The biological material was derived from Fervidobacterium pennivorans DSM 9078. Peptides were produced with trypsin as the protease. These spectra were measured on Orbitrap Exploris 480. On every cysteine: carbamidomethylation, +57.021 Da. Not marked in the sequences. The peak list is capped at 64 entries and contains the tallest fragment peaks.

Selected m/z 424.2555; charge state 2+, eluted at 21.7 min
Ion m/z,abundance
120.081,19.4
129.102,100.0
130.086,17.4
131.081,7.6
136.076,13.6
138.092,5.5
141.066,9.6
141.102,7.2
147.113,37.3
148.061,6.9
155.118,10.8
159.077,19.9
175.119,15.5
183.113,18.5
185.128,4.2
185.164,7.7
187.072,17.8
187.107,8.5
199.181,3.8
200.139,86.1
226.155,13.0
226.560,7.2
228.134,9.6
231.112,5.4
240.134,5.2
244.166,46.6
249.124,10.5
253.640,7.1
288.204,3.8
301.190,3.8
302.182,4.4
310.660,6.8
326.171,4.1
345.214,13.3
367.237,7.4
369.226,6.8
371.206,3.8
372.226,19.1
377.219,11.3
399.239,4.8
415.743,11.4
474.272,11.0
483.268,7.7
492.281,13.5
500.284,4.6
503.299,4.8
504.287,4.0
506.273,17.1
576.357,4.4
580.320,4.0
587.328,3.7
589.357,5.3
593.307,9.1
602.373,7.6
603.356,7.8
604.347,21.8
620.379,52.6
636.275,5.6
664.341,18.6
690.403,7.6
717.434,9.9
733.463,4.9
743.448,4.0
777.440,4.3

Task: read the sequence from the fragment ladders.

The precursor ion at m/z 424.2555 carries charge 2+, so its neutral mass is 846.496 Da.

y series, reading in from the C-terminus, initial value water plus a proton (19.018):
y1 147.113: +128.095 = K
y2 244.166: +97.053 = P
y3 345.214: +101.048 = T
y4 492.281: +147.067 = F
y5 620.379: +128.098 = K
y6 733.463: +113.084 = L/I
From the final y ion to the full peptide (MH+): 114.04 = N

Reading from the N-terminal end, the b series starts at a proton (1.007):
b2 228.134: +227.127 = possibly A + R, or L/I + N, or Q + V (order not shown)
b4 503.299: +275.165 = possibly F + K (order not shown)
b5 604.347: +101.048 = T
Last b ion to MH+ minus water: 225.15 = possibly K + P (order not shown)

Calculated mass 846.496 Da; matched peptide NIKFTPK. The ladders do not distinguish L from I.

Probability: 0.99
Assigned peaks: 120.081 is F immonium | 129.102 is y1-H2O | 130.086 is y1-NH3 | 147.113 is y1 | 200.139 is a2 | 226.155 is y2-H2O | 228.134 is b2 | 231.112 is internal FT-H2O | 244.166 is y2 | 249.124 is internal FT | 302.182 is y5-NH3²⁺ | 345.214 is y3 | 367.237 is y6²⁺ | 377.219 is internal KFT | 415.743 is precursor-NH3²⁺ | 474.272 is y4-H2O | 492.281 is y4 | 503.299 is b4 | 587.328 is b5-NH3 | 602.373 is y5-H2O | 603.356 is y5-NH3 | 604.347 is b5 | 620.379 is y5 | 733.463 is y6